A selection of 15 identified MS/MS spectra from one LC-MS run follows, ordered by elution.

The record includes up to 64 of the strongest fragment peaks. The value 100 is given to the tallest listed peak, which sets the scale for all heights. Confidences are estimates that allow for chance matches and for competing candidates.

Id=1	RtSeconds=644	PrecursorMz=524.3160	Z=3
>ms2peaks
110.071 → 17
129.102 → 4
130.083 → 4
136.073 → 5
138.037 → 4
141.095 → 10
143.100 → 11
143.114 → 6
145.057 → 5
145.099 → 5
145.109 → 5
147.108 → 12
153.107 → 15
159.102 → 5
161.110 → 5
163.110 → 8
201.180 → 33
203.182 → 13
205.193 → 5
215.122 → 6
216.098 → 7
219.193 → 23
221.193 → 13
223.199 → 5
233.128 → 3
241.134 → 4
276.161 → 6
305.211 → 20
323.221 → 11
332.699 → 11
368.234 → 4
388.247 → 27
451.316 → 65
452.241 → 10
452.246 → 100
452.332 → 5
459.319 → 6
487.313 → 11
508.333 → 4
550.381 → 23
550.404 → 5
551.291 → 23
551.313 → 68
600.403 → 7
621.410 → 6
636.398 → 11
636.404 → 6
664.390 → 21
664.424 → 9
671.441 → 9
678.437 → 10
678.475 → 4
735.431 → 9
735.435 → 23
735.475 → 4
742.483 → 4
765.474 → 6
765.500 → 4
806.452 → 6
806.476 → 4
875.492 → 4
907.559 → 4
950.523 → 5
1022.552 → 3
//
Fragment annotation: b1 (452.246); b2 (551.313); y1 (451.316); b4 (735.435); y2 (550.381); b3 (664.390); cleaved tag (305.211); b2-CH4SO (487.313); y4 (678.437); b4-CH4SO (671.441); b3-CH4SO (600.403); internal-ASG (216.098); y5 (765.474); a3 (636.404); y3 (621.410); b7 (950.523); b6-H2O (875.492); b5 (806.476); y7 (907.559)
Candidates, best first:
* [iTRAQ8plex]-M[Oxidation]VIAASGAVK[iTRAQ8plex], very high, 99%
Bond coverage: 9 of 9
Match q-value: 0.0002
Order not fixed by the main ion series: none

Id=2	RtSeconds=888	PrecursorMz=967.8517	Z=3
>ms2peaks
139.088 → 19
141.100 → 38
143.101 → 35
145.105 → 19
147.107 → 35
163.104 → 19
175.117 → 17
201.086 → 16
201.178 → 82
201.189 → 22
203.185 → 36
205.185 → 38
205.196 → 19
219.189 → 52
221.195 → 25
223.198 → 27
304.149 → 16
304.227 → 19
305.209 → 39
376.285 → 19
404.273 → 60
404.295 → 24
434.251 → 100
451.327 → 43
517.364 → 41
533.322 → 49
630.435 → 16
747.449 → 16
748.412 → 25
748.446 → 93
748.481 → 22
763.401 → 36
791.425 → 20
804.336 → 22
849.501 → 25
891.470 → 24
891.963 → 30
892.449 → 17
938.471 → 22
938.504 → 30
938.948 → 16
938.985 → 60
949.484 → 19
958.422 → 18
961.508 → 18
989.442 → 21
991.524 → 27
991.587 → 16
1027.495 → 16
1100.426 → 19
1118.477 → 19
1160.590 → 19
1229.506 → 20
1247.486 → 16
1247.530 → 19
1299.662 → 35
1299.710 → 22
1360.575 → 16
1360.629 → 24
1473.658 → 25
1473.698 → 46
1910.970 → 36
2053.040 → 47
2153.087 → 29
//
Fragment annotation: b1 (434.251); y4 (748.446); b2 (533.322); b14 (2053.040); y1 (451.327); cleaved tag (305.209); b4 (763.401); b12 (1910.970); b13 2+ (991.524); y5 (849.501); internal-EEGK[iTRAQ8plex] (748.412); b11 2+ (891.470); b9 2+ (791.425); b6 (949.484); b5 (892.449); y7 (991.587)
Candidates, best first:
* [iTRAQ8plex]-EVTEEGK[iTRAQ8plex]AEAEEAATPAEK[iTRAQ8plex], very high, 99%
Bond coverage: 12 of 18
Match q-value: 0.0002
Order not fixed by the main ion series: T3-E4, K7-E9, A10-E11, P16-E18

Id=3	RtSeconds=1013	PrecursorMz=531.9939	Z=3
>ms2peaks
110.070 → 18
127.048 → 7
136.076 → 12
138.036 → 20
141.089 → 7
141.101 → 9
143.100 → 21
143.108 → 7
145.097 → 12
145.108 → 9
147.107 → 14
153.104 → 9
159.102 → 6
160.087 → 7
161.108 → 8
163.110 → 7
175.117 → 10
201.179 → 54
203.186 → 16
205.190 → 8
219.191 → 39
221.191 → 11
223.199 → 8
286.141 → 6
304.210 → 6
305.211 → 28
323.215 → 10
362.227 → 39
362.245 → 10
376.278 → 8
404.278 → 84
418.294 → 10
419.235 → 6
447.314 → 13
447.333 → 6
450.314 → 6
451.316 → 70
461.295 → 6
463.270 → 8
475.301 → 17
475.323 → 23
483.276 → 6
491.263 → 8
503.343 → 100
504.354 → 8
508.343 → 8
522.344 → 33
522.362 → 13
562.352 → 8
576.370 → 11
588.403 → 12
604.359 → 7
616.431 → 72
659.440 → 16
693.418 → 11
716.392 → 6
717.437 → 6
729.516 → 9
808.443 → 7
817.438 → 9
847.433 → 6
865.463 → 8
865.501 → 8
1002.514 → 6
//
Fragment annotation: b2 (503.343); b1 (404.278); b3 (616.431); y1 (451.316); cleaved tag (305.211); y4 (693.418); b4 (729.516); y6 (865.463); y5 (808.443); internal-LGD (286.141)
Candidates, best first:
* [iTRAQ8plex]-VVILGDGNAK[iTRAQ8plex], very high, 99%
Bond coverage: 7 of 9
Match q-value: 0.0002
Order not fixed by the main ion series: G7-A9

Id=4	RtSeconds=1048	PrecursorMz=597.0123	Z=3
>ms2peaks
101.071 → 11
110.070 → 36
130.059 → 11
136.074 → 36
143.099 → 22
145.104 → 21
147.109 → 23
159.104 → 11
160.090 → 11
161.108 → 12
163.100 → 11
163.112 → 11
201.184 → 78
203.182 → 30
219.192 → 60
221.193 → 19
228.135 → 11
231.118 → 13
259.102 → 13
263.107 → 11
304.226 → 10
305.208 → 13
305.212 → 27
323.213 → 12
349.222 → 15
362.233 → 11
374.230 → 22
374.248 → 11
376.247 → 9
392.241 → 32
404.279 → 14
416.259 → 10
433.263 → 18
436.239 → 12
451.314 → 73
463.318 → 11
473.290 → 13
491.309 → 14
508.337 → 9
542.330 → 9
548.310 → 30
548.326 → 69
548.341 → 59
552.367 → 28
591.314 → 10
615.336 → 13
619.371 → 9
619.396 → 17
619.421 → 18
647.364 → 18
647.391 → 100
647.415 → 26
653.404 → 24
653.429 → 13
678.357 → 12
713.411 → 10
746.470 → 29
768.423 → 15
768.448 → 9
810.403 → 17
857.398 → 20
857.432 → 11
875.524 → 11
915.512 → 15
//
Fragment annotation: b4 (647.391); y1 (451.314); b3 (548.341); b1 (392.241); b5 (746.470); y2 (552.367); cleaved tag (305.212); y3 (653.404); y5 (915.512); b2 (491.309); a2 (463.318); Imm-Q (101.071); y4 (768.448)
Candidates, best first:
* [iTRAQ8plex]-SVGVVQFDTTK[iTRAQ8plex], very high, 99%
Bond coverage: 10 of 10
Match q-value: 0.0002
Order not fixed by the main ion series: none

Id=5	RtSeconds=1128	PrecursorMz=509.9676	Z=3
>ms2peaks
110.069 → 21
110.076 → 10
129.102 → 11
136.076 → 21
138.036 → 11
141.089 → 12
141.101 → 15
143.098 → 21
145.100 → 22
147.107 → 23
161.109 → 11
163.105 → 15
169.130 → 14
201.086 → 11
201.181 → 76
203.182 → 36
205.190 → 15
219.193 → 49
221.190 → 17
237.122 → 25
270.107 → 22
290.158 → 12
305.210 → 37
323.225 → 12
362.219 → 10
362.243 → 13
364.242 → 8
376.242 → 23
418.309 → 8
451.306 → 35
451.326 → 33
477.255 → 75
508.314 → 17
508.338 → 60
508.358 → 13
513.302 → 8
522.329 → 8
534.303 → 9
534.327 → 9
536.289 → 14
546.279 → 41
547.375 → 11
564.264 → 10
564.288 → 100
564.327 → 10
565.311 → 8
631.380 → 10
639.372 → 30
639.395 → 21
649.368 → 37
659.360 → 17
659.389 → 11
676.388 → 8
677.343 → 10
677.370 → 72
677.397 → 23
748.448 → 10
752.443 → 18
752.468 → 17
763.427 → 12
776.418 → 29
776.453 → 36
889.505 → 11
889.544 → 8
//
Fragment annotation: b3 (564.288); b2 (477.255); b4 (677.370); y2 (508.338); b3-H2O (546.279); cleaved tag (305.210); b5 (776.453); y1 (451.326); y3 (639.372); y4 (752.468); b4-H2O (659.360); a3 (536.289); a5 (748.448); b6 (889.544)
Candidates, best first:
* [iTRAQ8plex]-GDSIVLMGK[iTRAQ8plex], very high, 99%
Bond coverage: 7 of 8
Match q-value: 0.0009
Order not fixed by the main ion series: G1-D2

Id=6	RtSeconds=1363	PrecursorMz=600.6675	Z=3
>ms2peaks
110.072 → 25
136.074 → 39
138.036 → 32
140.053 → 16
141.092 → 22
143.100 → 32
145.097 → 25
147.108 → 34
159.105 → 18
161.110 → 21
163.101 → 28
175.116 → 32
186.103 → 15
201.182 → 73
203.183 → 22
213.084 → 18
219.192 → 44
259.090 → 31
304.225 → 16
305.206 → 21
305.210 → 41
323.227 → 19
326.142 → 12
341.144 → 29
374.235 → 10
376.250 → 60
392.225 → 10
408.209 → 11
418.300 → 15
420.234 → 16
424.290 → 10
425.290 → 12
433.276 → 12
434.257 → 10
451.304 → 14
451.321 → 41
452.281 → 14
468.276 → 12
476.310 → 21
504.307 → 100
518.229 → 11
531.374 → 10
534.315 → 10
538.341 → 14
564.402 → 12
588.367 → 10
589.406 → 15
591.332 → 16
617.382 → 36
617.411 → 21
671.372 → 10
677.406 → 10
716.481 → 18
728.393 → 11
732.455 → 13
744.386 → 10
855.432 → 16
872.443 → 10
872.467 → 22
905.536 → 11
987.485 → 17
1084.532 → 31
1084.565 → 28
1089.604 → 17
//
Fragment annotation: b2 (504.307); b1 (376.250); cleaved tag (305.210); b3 (617.382); y1 (175.116); y9 (1084.532); internal-PDQ (341.144); y7 (872.467); a2 (476.310); y8 (987.485); y7-NH3 (855.432); a3 (589.406); y4 (518.229); y6 (744.386)
Candidates, best first:
* [iTRAQ8plex]-AQIVPDQLINNDR, very high, 99%
Bond coverage: 9 of 12
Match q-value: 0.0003
Order not fixed by the main ion series: N10-D12

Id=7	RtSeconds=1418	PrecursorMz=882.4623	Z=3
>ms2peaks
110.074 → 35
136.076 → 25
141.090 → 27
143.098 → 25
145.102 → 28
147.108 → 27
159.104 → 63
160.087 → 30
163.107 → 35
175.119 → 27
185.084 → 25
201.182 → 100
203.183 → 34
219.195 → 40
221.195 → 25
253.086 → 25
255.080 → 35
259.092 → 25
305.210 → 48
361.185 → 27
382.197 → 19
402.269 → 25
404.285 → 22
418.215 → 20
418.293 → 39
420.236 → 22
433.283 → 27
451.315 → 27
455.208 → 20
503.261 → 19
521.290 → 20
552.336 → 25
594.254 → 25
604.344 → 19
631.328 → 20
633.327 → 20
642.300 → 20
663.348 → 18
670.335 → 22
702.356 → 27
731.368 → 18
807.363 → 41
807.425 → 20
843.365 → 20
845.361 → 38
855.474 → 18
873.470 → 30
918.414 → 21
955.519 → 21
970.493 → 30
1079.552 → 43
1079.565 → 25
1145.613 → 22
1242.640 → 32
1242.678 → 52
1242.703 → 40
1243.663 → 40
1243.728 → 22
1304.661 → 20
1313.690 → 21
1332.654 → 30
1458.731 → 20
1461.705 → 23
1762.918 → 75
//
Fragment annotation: y11 (1242.678); cleaved tag (305.210); Imm-H (110.074); b5 (970.493); b9 (1332.654); y1 (175.119); b10 2+ (702.356); a2 (552.336); y10 (1145.613); y12 (1313.690); b8 2+ (631.328); b12 2+ (807.425); a9 (1304.661); y6 (731.368); b4 (855.474)
Candidates, best first:
* [iTRAQ8plex]-QFFQDHPGAAPITTVQGEELR, high, 90%
Bond coverage: 9 of 20
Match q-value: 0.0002
Order not fixed by the main ion series: Q1-Q4, H6-G8, T13-V15, Q16-L20

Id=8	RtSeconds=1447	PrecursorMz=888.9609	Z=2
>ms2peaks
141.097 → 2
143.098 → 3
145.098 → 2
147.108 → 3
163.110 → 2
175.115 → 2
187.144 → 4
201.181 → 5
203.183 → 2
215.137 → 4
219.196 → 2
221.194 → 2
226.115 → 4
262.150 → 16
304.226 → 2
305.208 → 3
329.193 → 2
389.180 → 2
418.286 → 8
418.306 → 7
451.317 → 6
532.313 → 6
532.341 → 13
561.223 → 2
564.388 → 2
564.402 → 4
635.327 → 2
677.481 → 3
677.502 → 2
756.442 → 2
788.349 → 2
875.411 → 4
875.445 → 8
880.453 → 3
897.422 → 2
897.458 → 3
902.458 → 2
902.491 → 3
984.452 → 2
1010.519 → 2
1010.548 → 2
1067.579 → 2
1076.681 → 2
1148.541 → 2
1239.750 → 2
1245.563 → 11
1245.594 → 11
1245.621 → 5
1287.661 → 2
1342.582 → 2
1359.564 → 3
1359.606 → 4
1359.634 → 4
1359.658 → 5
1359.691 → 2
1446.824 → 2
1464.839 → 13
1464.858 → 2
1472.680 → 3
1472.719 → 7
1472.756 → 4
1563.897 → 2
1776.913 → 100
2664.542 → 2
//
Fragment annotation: y2 (262.150); b2 (532.341); y11 (1245.594); y7 (875.445); y12 (1359.634); b6 (902.491); prec-NH3 2+ (880.453); b9 (1287.661); y12-NH3 (1342.582); y10 (1148.541)
Candidates, best first:
* [iTRAQ8plex]-LNPGTDWAQIDSR, very high, 99%
Bond coverage: 6 of 12
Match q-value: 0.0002
Order not fixed by the main ion series: G4-D6, W7-Q9, I10-D11, S12-R13

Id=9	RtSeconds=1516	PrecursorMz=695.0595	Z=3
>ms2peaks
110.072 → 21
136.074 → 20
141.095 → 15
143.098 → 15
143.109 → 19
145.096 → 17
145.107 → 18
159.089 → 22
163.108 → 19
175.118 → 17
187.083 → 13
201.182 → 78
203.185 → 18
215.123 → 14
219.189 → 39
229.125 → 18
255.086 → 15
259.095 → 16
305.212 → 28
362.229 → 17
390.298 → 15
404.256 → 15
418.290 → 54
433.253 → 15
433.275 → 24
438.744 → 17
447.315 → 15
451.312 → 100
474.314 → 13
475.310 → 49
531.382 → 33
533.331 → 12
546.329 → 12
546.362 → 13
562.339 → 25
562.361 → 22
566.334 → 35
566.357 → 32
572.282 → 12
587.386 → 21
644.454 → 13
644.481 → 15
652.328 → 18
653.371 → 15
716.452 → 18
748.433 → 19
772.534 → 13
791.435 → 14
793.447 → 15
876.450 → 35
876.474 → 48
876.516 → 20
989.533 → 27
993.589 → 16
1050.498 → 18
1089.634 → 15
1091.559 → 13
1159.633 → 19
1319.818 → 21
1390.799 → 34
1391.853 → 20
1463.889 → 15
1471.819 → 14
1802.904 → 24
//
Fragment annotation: y1 (451.312); b2 (475.310); b6 (876.474); y2 (566.334); b7 (989.533); b3 (562.361); b9-H2O (1159.633); b1 (362.229); y6 (993.589); y4 (793.447); a2 (447.315)
Candidates, best first:
* [iTRAQ8plex]-GISGQELTSLNLDK[iTRAQ8plex], very high, 99%
Bond coverage: 9 of 13
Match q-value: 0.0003
Order not fixed by the main ion series: G4-E6, S9-L10, N11-L12

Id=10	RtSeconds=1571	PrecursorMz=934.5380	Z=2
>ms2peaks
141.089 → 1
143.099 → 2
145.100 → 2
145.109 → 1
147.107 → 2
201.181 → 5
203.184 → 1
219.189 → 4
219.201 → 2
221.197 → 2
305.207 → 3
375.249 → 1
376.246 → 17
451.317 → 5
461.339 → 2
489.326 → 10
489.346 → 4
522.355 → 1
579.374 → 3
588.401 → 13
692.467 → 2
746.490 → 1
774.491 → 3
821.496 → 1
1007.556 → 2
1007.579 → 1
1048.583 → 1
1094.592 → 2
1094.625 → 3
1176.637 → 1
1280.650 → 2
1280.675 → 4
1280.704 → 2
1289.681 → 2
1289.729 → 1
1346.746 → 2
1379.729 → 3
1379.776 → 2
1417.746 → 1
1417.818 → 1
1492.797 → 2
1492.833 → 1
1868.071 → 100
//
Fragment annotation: prec (1868.071); b1 (376.246); b3 (588.401); b2 (489.326); y1 (451.317); y9 (1280.675); y10 (1379.729); y3 (579.374); b4 (774.491); a2 (461.339); y7 (1007.556); y4 (692.467); b10 (1346.746); y8 (1094.592); b9 (1289.681); b11 (1417.746); y11 (1492.833); y2 (522.355); y5 (821.496); b8 (1176.637)
Candidates, best first:
* [iTRAQ8plex]-AIVWSGEELGAK[iTRAQ8plex], very high, 99%
Bond coverage: 10 of 11
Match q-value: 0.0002
Order not fixed by the main ion series: G6-E7

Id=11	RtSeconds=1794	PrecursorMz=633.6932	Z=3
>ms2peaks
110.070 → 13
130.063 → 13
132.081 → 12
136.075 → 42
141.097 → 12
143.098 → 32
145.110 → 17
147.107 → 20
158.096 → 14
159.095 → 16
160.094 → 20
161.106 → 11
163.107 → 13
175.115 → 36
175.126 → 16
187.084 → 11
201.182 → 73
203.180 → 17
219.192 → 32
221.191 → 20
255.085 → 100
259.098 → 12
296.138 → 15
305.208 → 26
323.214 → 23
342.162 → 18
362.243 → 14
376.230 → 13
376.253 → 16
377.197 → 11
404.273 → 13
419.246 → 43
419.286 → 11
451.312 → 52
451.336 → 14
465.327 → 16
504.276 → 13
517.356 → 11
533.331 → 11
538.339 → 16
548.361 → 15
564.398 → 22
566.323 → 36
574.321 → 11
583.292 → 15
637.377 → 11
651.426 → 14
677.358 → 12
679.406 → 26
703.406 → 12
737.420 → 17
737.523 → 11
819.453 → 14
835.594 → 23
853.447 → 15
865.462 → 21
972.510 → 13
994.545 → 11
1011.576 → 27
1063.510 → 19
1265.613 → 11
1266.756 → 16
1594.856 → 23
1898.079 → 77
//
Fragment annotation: y9 (1063.510); b6 (1266.756); y4 (504.276); b1 (737.523)
Candidates, best first:
* [iTRAQ8plex]-K[iTRAQ8plex]VAEVMETIDR, high, 90%
Bond coverage: 4 of 10
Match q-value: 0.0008
Order not fixed by the main ion series: A3-M6, T8-R11

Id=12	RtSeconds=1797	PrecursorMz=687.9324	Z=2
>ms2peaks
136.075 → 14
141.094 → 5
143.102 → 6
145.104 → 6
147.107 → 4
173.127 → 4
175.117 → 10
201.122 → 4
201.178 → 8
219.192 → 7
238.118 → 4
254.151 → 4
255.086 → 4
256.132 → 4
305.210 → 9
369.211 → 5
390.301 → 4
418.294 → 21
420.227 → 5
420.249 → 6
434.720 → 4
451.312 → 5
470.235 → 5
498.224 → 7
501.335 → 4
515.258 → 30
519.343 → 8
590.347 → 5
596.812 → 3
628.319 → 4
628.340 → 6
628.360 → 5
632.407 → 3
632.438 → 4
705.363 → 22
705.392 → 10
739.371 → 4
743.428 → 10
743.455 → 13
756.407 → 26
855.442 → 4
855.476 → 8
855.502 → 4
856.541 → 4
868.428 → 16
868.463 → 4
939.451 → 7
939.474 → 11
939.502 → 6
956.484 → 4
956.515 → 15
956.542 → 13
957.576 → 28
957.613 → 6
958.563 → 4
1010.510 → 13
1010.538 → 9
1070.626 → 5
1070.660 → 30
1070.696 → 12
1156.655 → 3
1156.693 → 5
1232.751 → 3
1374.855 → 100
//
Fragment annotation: prec (1374.855); y9 (957.576); b1 (418.294); y1 (175.117); y7 (743.428); cleaved tag (305.210); b2 (519.343); y8-NH3 2+ (420.249); b2-H2O (501.335); b3 (632.438); a1 (390.301); y8 (856.541)
Candidates, best first:
* [iTRAQ8plex]-ITIPSALISR, high, 90%
Bond coverage: 4 of 9
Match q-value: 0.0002
Order not fixed by the main ion series: P4-S9

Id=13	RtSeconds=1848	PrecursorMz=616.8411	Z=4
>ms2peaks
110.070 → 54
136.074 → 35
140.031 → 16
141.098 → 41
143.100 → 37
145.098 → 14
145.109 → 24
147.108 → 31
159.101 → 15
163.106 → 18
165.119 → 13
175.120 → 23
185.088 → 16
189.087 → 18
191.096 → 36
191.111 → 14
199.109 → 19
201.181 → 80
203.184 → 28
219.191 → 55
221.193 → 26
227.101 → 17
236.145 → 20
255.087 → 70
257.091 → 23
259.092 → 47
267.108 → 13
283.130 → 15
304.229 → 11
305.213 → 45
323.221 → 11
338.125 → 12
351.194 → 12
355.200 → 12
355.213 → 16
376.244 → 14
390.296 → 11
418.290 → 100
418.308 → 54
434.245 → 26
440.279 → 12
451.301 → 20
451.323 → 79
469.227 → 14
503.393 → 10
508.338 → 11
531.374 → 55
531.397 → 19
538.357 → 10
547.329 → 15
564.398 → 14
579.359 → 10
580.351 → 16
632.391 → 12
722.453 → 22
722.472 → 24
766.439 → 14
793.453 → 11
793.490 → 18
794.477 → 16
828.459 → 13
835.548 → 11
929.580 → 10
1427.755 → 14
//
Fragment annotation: b1 (418.290); y1 (451.323); b2 (531.374); Imm-H (110.070); cleaved tag (305.213); y4 (722.472); b4 (793.490); y2 (564.398); y10-H2O (1427.755); a1 (390.296); y5 (835.548); a2 (503.393)
Candidates, best first:
* [iTRAQ8plex]-LLFDPEQTDEHIGTLK[iTRAQ8plex], high, 90%
Bond coverage: 7 of 15
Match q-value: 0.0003
Order not fixed by the main ion series: F3-D4, P5-H11, G13-T14

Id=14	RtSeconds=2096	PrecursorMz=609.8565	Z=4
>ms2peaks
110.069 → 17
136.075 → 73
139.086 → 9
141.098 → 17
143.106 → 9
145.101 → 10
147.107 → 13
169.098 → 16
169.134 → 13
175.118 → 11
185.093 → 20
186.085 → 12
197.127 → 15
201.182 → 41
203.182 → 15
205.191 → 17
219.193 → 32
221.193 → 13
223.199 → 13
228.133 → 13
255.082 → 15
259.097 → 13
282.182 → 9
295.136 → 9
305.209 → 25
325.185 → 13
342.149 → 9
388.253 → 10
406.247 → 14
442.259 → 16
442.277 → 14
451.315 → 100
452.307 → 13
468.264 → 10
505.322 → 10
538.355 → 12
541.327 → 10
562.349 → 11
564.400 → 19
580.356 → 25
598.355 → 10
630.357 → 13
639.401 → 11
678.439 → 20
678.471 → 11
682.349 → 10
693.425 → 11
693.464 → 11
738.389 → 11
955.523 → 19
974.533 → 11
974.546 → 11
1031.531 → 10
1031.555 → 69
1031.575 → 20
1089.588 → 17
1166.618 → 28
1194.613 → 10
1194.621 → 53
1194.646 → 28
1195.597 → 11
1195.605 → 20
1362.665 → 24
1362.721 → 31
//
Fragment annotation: y1 (451.315); Imm-Y (136.075); b8 (1031.555); b9 (1194.621); b11 (1362.721); a9 (1166.618); cleaved tag (305.209); b3-H2O (580.356); y3 (678.439); y2 (564.400); Imm-H (110.069); b1 (442.277); b6 2+ (406.247); b7 (974.533); b12 2+ (738.389); b3 (598.355); internal-PAL (282.182)
Candidates, best first:
* [iTRAQ8plex]-HVGVGGYGYPALVALNLK[iTRAQ8plex], very high, 99%
Bond coverage: 11 of 17
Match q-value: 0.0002
Order not fixed by the main ion series: V2-G3, V4-G6, P10-A11, V13-L15

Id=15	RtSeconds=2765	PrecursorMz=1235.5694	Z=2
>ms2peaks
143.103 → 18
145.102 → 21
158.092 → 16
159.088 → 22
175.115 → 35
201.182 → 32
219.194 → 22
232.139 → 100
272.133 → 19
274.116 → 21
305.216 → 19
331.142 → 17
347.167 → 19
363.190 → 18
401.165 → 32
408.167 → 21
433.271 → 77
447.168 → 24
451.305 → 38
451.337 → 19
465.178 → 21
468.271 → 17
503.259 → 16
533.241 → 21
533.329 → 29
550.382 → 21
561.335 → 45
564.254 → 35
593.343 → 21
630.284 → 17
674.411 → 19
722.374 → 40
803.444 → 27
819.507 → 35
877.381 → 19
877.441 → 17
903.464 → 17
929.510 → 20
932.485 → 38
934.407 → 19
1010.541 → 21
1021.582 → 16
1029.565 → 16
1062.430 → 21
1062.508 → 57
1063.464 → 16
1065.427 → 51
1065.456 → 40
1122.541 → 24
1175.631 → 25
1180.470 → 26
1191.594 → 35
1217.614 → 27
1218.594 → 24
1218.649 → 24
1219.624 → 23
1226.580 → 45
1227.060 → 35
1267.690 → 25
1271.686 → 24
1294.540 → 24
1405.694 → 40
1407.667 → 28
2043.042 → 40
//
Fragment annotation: y2 (232.139); b1 (433.271); prec-H2O 2+ (1226.580); b2 (561.335); y10 (1065.456); b9 (1405.694); b5 (932.485); prec-NH3 2+ (1227.060); a2 (533.329); b4 (803.444); y11 (1180.470); y4 (533.241); y8 (877.381); y9 (934.407); y3 (347.167); b3 (674.411); y1-NH3 (158.092)
Candidates, best first:
* [iTRAQ8plex]-QQLEEMLNDMGGGTEWDGR, very high, 99%
Bond coverage: 12 of 18
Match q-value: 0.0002
Order not fixed by the main ion series: M6-N8, G12-E15, G18-R19

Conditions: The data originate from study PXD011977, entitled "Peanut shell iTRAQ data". The sample was sourced from Arachis hypogaea. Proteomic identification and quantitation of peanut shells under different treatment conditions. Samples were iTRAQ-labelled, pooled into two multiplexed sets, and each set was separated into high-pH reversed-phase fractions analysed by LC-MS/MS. Experimental condition: run type: fraction series; material: shell; extract: high-pH reversed-phase peptide fraction; itraq channels: mixed treatment conditions. Protease: trypsin. The instrument used was TripleTOF 5600.